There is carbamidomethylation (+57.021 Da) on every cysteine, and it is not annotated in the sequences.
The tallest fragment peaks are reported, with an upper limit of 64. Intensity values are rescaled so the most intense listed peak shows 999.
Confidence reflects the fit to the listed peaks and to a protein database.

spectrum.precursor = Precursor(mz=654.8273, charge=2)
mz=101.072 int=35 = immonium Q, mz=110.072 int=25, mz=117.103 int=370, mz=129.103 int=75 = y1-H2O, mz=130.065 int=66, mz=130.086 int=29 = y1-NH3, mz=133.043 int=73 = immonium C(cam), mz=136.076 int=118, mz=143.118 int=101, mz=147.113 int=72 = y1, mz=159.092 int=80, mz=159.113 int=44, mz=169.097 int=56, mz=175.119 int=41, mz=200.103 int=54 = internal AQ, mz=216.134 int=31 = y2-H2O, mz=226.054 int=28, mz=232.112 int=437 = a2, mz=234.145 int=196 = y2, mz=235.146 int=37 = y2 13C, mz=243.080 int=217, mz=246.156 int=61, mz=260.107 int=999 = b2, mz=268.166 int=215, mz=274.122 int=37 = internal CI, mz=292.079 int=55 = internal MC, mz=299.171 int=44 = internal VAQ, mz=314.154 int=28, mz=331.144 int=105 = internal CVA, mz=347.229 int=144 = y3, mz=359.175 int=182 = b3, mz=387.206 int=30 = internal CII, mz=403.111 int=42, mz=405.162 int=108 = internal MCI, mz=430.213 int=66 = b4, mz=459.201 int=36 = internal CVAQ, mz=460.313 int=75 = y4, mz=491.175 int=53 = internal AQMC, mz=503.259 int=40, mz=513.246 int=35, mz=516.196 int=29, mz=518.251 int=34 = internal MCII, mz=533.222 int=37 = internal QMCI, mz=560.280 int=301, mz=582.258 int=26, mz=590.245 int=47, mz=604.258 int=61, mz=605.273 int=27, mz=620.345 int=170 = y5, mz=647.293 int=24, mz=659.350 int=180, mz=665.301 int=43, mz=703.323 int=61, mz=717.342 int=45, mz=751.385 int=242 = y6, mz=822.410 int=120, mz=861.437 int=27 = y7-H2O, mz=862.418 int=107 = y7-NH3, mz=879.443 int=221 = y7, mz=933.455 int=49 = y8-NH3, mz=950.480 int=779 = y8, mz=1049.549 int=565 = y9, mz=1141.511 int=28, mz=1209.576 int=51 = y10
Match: VCVAQMCIISK, confident
Chemical formula: C54H97N15O16S3
Calculated monoisotopic mass: 1307.6400 Da
Intensity explained: 67%
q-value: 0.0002
Neutral mass: 1307.640 Da

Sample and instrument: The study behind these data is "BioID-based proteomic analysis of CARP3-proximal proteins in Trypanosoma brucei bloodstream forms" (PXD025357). Sampled organism(s): Trypanosoma brucei. The sample: material: cells; time: bloodstream form. Proteolytic enzyme: trypsin. Mass spectrometer: Q Exactive. The software merged each recognised isotope cluster into one peak at charge 1.